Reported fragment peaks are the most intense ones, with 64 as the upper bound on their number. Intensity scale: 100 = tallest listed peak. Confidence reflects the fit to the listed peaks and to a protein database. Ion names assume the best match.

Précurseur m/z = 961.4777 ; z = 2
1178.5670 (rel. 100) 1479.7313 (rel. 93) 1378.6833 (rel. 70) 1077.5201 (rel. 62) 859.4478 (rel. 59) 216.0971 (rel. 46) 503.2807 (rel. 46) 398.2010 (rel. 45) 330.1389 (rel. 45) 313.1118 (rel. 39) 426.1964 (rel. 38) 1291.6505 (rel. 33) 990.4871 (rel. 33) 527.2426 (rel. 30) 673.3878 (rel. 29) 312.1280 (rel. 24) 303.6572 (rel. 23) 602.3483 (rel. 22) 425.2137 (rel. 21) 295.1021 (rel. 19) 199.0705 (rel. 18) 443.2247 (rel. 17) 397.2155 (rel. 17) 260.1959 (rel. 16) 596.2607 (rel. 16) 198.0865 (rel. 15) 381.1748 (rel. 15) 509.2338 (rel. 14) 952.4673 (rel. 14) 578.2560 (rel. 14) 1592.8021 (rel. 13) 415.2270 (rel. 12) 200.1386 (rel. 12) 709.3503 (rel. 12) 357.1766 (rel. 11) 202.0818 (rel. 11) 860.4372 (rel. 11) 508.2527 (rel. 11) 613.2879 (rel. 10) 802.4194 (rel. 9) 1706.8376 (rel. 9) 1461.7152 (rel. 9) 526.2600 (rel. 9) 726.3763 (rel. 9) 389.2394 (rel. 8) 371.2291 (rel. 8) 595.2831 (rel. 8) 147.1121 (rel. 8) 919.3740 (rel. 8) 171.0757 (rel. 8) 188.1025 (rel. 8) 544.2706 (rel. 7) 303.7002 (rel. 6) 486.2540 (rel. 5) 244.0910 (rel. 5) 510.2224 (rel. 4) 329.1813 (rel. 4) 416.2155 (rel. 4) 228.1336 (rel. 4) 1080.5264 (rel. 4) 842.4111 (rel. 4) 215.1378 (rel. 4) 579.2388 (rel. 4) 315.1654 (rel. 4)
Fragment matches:
147.1121,y1 +K
260.1959,y2 +L
389.2394,y3 +E
503.2807,y4 +N
602.3483,y5 +V
673.3878,y6 +A
802.4194,y7 +E
859.4478,y8 +G
990.4871,y9 +M
1077.5201,y10 +S
1178.5670,y11 +T
1291.6505,y12 +L
1378.6833,y13 +S
1479.7313,y14 +T
1592.8021,y15 +I
216.0971,b2 +QS
330.1389,b3 +N
443.2247,b4 +I
544.2706,b5 +T
371.2291,y3-H2O
486.2540,y4-NH3
1461.7152,y14-H2O
198.0865,b2-H2O
199.0705,b2-NH3
312.1280,b3-H2O
313.1118,b3-NH3
425.2137,b4-H2O
426.1964,b4-NH3
526.2600,b5-H2O
527.2426,b5-NH3
613.2879,b6-H2O
726.3763,b7-H2O
188.1025,a2
415.2270,a4
952.4673,p-H2O^2+
200.1386,int(NI-CO)
202.0818,int(SN)
215.1378,int(IT)
228.1336,int(NI)
244.0910,int(NE)
315.1654,int(SNI)
329.1813,int(NIT)
357.1766,int(NEL)
416.2155,int(SNIT)
Putative peptide: QSNITSLTSMGEAVNELK
ID confidence: near certain
Close rivals: none in contention
Modified residues: none | Calculated mass: 1920.9463 Da | Error: -2.8 ppm | Organism: Streptococcus mutans

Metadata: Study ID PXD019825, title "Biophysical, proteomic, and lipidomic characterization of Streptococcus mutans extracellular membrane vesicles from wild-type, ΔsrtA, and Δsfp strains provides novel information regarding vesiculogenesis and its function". Sample: Streptococcus mutans serotype C. The sample: material: cytoplasmic membrane; medium: Terleckyj defined medium; genotype: wild type. enzyme=trypsin. Acquired on Q Exactive HF.